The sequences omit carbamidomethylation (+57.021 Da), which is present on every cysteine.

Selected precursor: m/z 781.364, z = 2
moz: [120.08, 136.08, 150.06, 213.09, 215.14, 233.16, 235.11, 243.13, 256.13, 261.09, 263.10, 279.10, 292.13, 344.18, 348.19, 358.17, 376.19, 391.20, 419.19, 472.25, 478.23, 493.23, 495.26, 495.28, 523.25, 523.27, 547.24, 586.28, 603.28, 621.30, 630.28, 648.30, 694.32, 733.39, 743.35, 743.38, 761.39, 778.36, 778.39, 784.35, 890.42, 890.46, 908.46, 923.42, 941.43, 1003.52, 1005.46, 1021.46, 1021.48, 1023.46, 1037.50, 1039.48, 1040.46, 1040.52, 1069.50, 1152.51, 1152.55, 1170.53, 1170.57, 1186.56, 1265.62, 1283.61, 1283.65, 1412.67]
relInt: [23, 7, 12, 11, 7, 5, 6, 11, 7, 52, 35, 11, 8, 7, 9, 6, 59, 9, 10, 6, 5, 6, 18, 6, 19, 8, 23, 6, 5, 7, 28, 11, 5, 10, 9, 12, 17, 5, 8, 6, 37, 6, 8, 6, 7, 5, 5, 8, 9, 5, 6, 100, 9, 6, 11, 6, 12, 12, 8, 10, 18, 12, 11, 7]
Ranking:
1) FDIFPGTYQTLEM (prob. 99%)
Molecular formula: C73H104N14O22S | Calculated mass: 1560.7170 Da | Explained intensity: 63% | Bond coverage: 9 of 12 | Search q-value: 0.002 | Protein's organism: Homo sapiens | Precursor neutral mass: 1560.713 Da
Fragment ions: 150.06 y1, 279.10 y2, 493.23 y4, 621.30 y5, 784.35 y6, 1039.48 y9, 1186.56 y10, 263.10 b2, 376.19 b3, 523.25 b4, 778.39 b7, 941.43 b8, 1069.50 b9, 1170.53 b10, 1283.65 b11, 1412.67 b12, 261.09 y2-18, 603.28 y5-18, 1021.46 y9-18, 358.17 b3-18, 923.42 b8-18, 1152.55 b10-18, 1265.62 b11-18, 235.11 a2, 348.19 a3, 495.26 a4, 243.13 internal LE, 292.13 internal YQ, 344.18 internal TLE, 648.30 internal PGTYQT, 120.08 imm(F), 136.08 imm(Y)

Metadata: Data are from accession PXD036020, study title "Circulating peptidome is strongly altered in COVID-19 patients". The analysed material came from Homo sapiens. Conditions of this sample: material: citrate plasma; extract: peptides (anion exchange enrichment, C18 SPE); clinical group: SARS-CoV-2 negative control. The experiment did not involve protease digestion of the sample. Instrument of acquisition: Q Exactive Plus.